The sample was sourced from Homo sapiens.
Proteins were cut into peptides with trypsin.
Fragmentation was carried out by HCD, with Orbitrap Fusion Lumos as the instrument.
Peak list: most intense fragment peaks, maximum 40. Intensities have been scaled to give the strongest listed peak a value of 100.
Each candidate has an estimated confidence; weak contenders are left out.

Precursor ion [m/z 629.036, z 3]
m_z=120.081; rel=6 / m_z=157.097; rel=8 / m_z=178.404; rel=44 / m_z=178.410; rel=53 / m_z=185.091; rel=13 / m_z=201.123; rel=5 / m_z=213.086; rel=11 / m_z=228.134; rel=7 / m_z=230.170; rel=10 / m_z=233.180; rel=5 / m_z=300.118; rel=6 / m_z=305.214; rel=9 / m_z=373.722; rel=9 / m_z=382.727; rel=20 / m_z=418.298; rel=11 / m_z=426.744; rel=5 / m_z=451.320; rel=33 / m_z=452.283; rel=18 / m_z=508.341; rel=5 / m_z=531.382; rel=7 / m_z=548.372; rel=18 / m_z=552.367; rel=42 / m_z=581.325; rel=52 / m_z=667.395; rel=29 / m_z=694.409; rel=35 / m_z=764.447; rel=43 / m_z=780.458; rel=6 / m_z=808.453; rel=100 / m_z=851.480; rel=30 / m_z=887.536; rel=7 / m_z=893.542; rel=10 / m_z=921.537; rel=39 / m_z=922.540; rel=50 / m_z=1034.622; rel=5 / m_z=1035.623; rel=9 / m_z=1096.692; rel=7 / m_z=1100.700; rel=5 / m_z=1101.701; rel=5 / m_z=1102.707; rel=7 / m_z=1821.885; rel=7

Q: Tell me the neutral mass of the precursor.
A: 1884.086 Da, from (m/z − 1.00728) × 3.

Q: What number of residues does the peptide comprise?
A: Number of residues: 11.

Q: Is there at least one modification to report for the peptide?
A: Yes. To be listed: a TMTpro tag on the N-terminus and a TMTpro tag on K11.

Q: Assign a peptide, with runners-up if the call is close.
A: (tmtpro)-FEINLISPDTK(tmtpro)
Posterior probability: 99%

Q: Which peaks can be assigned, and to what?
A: 120.081: Imm-F, 157.097: int. SP-CO, 185.091: int. SP, 201.123: int. IS, 213.086: int. PD, 228.134: int. IN, 300.118: int. SPD, 305.214: cleaved tag, 373.722: y_4-H2O++, 382.727: y_4++, 451.320: y_1, 452.283: b_1, 552.367: y_2, 581.325: b_2, 667.395: y_3, 694.409: b_3, 764.447: y_4, 780.458: a_4, 808.453: b_4, 851.480: y_5, 893.542: a_5, 921.537: b_5, 1034.622: b_6